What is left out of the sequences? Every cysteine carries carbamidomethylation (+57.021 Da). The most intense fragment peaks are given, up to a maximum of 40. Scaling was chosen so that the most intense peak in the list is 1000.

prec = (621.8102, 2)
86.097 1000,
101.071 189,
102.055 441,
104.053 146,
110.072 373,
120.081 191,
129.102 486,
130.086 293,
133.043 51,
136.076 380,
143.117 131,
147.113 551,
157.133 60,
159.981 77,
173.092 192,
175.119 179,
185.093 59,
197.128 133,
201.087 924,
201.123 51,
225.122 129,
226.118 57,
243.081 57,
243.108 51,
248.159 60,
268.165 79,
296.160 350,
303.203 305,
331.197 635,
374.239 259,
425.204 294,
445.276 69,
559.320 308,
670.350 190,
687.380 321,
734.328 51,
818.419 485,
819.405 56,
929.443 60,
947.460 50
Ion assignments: 86.097 [imm. L/I] | 101.071 [imm. Q] | 102.055 [imm. E] | 104.053 [imm. M] | 129.102 [y1-H2O] | 130.086 [y1-NH3] | 147.113 [y1] | 173.092 [AE-CO internal] | 197.128 [a2] | 201.087 [AE internal] | 225.122 [b2] | 243.108 [QN internal] | 268.165 [a3] | 296.160 [b3] | 303.203 [y3] | 374.239 [y4] | 425.204 [b4] | 445.276 [y5] | 559.320 [y6] | 670.350 [y7-NH3] | 687.380 [y7] | 818.419 [y8] | 929.443 [y9-H2O] | 947.460 [y9]
ID: (-17.03)-QLAEMQNAAGVK
Confidence in the match: near certain, 99%
Modified residues: cyclisation to pyroglutamate on the N-terminus | Calculated mass: 1241.6074 Da | Intensity explained: 75% | Protein: Neurexin-3 (NRXN3, Q9Y4C0) | Protein positions: 625-636 | Precursor neutral mass: 1241.606 Da | Order taken from the database: Q1-L2, G10-V11

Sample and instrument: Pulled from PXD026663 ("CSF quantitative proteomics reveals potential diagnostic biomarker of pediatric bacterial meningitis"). The material is from Homo sapiens. Digested with trypsin. The mass spectrometer was Q Exactive. Where isotope peaks gave a fragment's charge, it was converted to its singly charged m/z.